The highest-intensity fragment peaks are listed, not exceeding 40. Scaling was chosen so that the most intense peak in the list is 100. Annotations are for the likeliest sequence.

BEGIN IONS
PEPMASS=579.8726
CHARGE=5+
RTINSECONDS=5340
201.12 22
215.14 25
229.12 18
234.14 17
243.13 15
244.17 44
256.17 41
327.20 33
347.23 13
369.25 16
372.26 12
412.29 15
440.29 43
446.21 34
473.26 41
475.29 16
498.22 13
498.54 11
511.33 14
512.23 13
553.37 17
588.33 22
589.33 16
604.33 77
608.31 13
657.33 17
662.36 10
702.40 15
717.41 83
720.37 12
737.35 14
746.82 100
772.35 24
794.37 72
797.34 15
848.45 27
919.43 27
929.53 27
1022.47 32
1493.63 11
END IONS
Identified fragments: y2 at 244.17, b3 at 256.17, internal-AALA at 327.20, b4 at 369.25, y3 at 372.26, a5 at 412.29, b5 at 440.29, y12+++ at 498.22, b6 at 553.37, y5 at 588.33, y12++ at 746.82, y13++ at 797.34
Likeliest peptide: LAALALASSENSSSTPEEC[Carbamidomethyl]EEMSEKPK (good, 90%)
Mods: carbamidomethylation on C19
Elemental formula: C118H195N31O49S2
Calculated mass: 2894.3161 Da
Share of listed intensity explained: 34%
Bond coverage: 9 of 26
Protein's organism: Homo sapiens
Neutral mass: 2894.327 Da
Order not shown by the fragments: L1-A3, A7-S14, P16-M22, S23-E24, P26-K27

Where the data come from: The sample is from Homo sapiens. Experimental condition: material: peripheral blood mononuclear cell nuclear extract; treatment: none (nuclear proteome); extract: nuclear extract, FASP digest; method: label-free, SAX fractionation; fraction: SAX pH 4. The sample was digested using trypsin. Peptide fragmentation: HCD.